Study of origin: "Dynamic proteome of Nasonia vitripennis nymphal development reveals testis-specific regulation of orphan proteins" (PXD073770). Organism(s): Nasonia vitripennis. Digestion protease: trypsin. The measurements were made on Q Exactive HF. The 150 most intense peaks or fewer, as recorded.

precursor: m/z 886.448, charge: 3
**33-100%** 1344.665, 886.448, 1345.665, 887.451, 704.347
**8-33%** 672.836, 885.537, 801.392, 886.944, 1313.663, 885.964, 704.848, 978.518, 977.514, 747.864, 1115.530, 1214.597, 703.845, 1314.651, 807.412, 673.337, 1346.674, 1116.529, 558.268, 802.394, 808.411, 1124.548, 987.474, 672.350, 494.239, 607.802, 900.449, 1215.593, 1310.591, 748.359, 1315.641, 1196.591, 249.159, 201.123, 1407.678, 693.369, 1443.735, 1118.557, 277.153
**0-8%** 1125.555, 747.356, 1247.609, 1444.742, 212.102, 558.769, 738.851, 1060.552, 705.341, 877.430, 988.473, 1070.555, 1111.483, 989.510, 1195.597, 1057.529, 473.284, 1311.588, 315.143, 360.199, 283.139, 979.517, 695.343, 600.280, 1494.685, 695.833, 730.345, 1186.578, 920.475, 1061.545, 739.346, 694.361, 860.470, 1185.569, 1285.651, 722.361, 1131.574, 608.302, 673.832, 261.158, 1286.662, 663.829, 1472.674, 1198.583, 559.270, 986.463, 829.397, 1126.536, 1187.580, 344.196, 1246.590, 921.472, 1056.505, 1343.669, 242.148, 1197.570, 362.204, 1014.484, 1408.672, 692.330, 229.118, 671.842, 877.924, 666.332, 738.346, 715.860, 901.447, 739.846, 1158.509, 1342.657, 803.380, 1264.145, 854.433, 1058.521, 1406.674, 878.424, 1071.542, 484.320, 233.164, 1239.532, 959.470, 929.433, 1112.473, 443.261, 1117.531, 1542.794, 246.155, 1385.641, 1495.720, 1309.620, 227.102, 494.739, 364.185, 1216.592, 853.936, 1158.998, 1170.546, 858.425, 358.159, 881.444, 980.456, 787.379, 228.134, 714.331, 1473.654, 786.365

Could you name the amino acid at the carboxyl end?
Arginine (R)

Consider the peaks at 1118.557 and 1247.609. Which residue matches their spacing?
The gap equals 129.052 and corresponds to glutamate (E), which has a residue mass of 129.043.

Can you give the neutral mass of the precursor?
(m/z − 1.00728) × 3 = 2656.322 Da.

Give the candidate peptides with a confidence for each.
1. IREMEAAWQVVPEEETEVEKVR (high)

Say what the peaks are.
mz,ion
201.12,internal-EV-CO
227.10,internal-PE
228.13,internal-QV
229.12,internal-EV
315.14,internal-WQ
358.16,internal-EVE
494.24,b8++
494.74,b8++ iso1
558.27,b9++
558.77,b9++ iso1
559.27,b9++ iso2
607.80,b10++
608.30,b10++ iso1
663.83,y11-H2O++
672.84,y11++
673.34,y11++ iso1
722.36,y12++
730.35,b6
801.39,b7
802.39,b7 iso1
860.47,y7
886.45,prec+++
959.47,a8
987.47,b8
988.47,b8 iso1
989.51,y8
1014.48,b17++
1115.53,b9
1116.53,b9 iso1
1117.53,b9 iso2
1118.56,y9
1185.57,y20-H2O++
1196.59,b10-H2O
1197.57,b10-NH3
1198.58,b10-NH3 iso1
1214.60,b10
1215.59,b10 iso1
1216.59,b10 iso2
1247.61,y10
1313.66,b11
1344.67,y11
1345.67,y11 iso1
1346.67,y11 iso2
1443.74,y12
1444.74,y12 iso1
1542.79,y13

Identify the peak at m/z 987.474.
m/z 987.474 is labelled b8, which refers to the first 8 residues (IREMEAAW), charge 1+.

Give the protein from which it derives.
Titin (A0A7M7QQV0), residues 4058 to 4079 (other genes whose proteins hold it: 8).

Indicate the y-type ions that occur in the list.
y7, y8, y9, y10, y11, y12 and y13.

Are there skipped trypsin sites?
Cleavage did not occur after R2 and K20; the total is 2.